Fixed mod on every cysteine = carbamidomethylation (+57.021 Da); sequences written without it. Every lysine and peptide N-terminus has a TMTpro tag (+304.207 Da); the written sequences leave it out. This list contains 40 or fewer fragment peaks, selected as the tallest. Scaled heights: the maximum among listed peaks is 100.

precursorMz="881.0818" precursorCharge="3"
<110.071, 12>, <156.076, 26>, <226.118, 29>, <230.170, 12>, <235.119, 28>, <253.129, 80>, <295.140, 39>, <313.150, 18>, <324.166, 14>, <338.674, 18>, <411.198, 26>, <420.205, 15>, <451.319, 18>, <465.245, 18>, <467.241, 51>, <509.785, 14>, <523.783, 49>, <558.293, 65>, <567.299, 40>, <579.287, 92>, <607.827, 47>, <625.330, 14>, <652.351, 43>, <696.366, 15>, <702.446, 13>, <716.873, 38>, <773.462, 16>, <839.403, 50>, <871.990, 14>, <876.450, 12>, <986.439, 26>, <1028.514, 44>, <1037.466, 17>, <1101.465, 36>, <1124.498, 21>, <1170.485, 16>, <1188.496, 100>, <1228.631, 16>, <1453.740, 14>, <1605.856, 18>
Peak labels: 156.076 y1 | 253.129 y2 | 324.166 y3 | 411.198 y4 | 625.330 y6 | 696.366 y7 | 1028.514 y10 | 1228.631 y12 | 1453.740 y14 | 465.245 b1 | 579.287 b2 | 839.403 b4 | 986.439 b5 | 1101.465 b6 | 1188.496 b7 | 235.119 y2-H2O | 1037.466 b6-CH4SO | 1124.498 b7-CH4SO | 1170.485 b7-H2O | 226.118 int(PQ) | 295.140 int(SPQ-H2O) | 313.150 int(SPQ) | 110.071 imm. H
Interpretation: CNPYM[Oxidation]DSPQSIGFQATISAPH - near certain, 99%
Modified residues: oxidation on M5
Molecular formula: C108[13C]7H174N28[15N]2O37S2
Calculated monoisotopic mass: 2640.2273 Da
Bonds covered: 14 of 20
Source protein: Protein-L-isoaspartate(D-aspartate) O-methyltransferase (PCMT1, P22061)
Residues: 43-63
Protein's organism: Homo sapiens
Precursor neutral mass: 2640.224 Da
Peptide ends: one end was not made by the enzyme
Order taken from the database: P3-Y4, P8-Q9, S10-I11, G12-Q14, T16-I17

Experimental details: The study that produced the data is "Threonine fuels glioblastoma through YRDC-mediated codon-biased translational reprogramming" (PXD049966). Sample: Homo sapiens. The study asks how threonine and the tRNA t6A-modifying enzyme YRDC support elevated translation in glioblastoma stem cells. Proteomes of patient-derived glioblastoma stem cells grown in control or threonine-altered medium were compared using multiplexed TMTpro labelling. Cell pellets lysed in NP-40 buffer with protease and phosphatase inhibitors; 50 µg protein trypsin-digested, TMTpro labelled, fractionated, and analysed on an Orbitrap Fusion Lumos with MS2 acquisition. Sample conditions: strain: GSC456; material: glioblastoma stem cells; health: glioblastoma; fraction: 04. Proteins were cut into peptides with trypsin. The mass spectrometer used was Orbitrap Fusion Lumos, with HCD as the fragmentation method.